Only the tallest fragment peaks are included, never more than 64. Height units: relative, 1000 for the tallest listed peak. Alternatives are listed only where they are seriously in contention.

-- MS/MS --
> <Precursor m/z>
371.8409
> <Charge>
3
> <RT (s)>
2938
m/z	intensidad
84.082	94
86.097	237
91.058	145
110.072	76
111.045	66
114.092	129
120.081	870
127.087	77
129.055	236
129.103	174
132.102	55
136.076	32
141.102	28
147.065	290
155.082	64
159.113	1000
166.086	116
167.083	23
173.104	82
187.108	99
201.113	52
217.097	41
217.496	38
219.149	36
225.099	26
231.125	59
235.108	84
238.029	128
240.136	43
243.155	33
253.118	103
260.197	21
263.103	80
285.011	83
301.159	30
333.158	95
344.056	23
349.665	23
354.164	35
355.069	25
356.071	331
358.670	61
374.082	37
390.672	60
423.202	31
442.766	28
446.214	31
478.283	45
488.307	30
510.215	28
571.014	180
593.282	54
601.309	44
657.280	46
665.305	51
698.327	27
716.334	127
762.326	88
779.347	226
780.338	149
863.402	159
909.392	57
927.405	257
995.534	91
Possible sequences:
1. SVFDM[Oxidation]KHSF, probability 0.99
Molecular formula: C50H72N12O15S
Calculated monoisotopic mass: 1112.4961 Da
Explained intensity: 52%
Bonds covered: 5 of 8
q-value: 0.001
Assignments:
mz,ion
166.086,y1
253.118,y2
665.305,y5
333.158,y5(2+)
780.338,y6
390.672,y6(2+)
927.405,y7
187.108,b2
235.108,y2-H2O
601.309,y5-CH4SO
301.159,y5-CH4SO(2+)
716.334,y6-CH4SO
762.326,y6-H2O
358.670,y6-CH4SO(2+)
863.402,y7-CH4SO
909.392,y7-H2O
159.113,a2
225.099,internal-HS
263.103,internal-FD
84.082,imm(K-NH3)
110.072,imm(H)
120.081,imm(F)

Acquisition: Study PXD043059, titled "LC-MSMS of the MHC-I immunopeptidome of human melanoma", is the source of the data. The origin of the sample is Homo sapiens. Sample conditions: extract: MHC class I immunoprecipitated peptides. These peptides were analyzed without prior protease digestion. Recorded on orbitrap.